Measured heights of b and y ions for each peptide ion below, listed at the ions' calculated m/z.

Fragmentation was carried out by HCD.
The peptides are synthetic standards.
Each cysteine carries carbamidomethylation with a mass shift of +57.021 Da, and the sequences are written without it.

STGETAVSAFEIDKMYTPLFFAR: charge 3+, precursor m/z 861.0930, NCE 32
175.119 328 y(1)
189.087 538 b(2)
246.108 86 b(3)
375.151 83 b(4)
540.293 124 y(4)
637.342 124 y(10)^2
750.430 999 y(6)
851.477 554 y(7)
889.453 314 y(14)^2
924.971 250 y(15)^2
968.487 621 y(16)^2
1014.541 941 y(8)
1018.021 319 y(17)^2
1053.540 410 y(18)^2
1104.064 494 y(19)^2
1145.581 957 y(9)
1197.096 461 y(21)^2
1273.676 345 y(10)
1388.703 503 y(11)
1501.787 100 y(12)
1630.830 135 y(13)

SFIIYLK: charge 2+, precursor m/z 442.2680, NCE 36
147.113 999 y(1)
235.108 585 b(2)
260.197 588 y(2)
423.260 612 y(3)
536.344 360 y(4)
649.428 275 y(5)

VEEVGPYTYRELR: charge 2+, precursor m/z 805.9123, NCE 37
175.119 535 y(1)
229.118 999 b(2)
288.203 839 y(2)
358.161 669 b(3)
417.246 90 y(3)
457.229 33 b(4)
514.251 10 b(5)
549.291 155 y(8)^2
573.347 17 y(4)
577.801 235 y(9)^2
627.336 525 y(10)^2
691.857 407 y(11)^2
736.410 30 y(5)
756.378 124 y(12)^2
837.458 35 y(6)
1097.574 109 y(8)
1154.595 154 y(9)
1194.579 79 b(10)
1253.664 33 y(10)
1323.622 191 b(11)
1382.706 12 y(11)
1436.706 32 b(12)

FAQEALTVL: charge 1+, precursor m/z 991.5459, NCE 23
347.171 81 b(3)
476.214 109 b(4)
547.251 443 b(5)
660.335 915 b(6)
761.383 743 b(7)
773.440 57 y(7)
860.451 999 b(8)

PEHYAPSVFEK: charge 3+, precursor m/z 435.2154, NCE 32
147.113 225 y(1)
182.584 30 b(3)^2
227.103 34 b(2)
264.116 276 b(4)^2
276.155 141 y(2)
299.635 144 b(5)^2
348.161 24 b(6)^2
353.692 457 y(6)^2
364.162 999 b(3)
391.677 15 b(7)^2
423.224 410 y(3)
522.292 206 y(4)
527.225 306 b(4)
598.262 257 b(5)
609.324 419 y(5)
706.377 491 y(6)
777.414 35 y(7)
782.347 31 b(7)
881.415 23 b(8)

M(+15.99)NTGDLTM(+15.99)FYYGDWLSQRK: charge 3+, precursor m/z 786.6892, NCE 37
147.113 462 y(1)
262.086 652 b(2)
303.214 128 y(2)
363.133 132 b(3)
431.272 145 y(3)
518.305 792 y(4)
576.793 153 y(9)^2
631.389 430 y(5)
817.468 973 y(6)
896.349 169 b(8)
932.495 260 y(7)
989.516 946 y(8)
1152.580 999 y(9)
1315.643 508 y(10)
1462.711 266 y(11)